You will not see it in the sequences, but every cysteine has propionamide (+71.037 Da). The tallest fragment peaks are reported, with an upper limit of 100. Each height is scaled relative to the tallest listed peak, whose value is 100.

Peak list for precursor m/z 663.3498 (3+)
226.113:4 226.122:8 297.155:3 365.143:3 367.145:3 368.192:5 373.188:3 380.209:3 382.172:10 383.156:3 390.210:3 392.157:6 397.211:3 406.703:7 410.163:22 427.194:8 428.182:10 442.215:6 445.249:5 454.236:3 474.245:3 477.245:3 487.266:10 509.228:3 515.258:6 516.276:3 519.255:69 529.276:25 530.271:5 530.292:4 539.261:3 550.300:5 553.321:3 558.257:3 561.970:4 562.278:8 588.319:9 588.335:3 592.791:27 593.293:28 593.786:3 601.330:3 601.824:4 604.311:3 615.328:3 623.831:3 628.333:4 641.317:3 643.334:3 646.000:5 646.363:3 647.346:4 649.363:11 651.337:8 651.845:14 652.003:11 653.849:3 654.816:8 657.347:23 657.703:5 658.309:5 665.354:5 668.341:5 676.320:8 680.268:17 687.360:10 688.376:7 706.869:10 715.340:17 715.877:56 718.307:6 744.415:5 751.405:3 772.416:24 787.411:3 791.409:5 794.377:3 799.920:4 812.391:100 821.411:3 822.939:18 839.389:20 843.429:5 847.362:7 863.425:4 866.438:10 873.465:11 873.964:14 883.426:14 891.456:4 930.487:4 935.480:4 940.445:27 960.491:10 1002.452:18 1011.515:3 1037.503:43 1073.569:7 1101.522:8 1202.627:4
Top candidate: QNTTLGATQLSERPACVK (confidence 99%)
Monoisotopic mass: 1987.0157 Da
Backbone bonds with an ion: 12 of 17
Peak labels: 715.877 -> y13^2, 772.416 -> y14^2, 657.347 -> prec-18^3, 822.939 -> y15^2, 651.845 -> y11^2, 873.465 -> y7, 687.360 -> y12^2, 706.869 -> y13-18^2, 960.491 -> y8, 428.182 -> b4-17, 588.319 -> y5, 427.194 -> b4-18, 1073.569 -> y9, 442.215 -> internal PACV, 744.415 -> y6, 668.341 -> b7-18, 930.487 -> y17^2, 863.425 -> b16-17^2, 643.334 -> y11-17^2, 1011.515 -> b10-17, 601.330 -> y10^2, 474.245 -> y4-17

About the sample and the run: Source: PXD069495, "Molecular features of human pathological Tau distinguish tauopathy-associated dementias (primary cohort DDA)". The biological source of the sample is Homo sapiens. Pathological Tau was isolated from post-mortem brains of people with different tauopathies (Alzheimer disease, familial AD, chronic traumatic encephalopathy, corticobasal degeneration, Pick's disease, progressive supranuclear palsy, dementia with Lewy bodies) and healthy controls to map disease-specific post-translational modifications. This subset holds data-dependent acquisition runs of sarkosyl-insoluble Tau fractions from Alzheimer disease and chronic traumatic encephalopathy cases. Recorded for this sample: material: cerebral cortex; clinical group: chronic traumatic encephalopathy; extract: sarkosyl-insoluble fraction. Proteins were proteolysed with trypsin. Analysis was carried out on timsTOF Pro.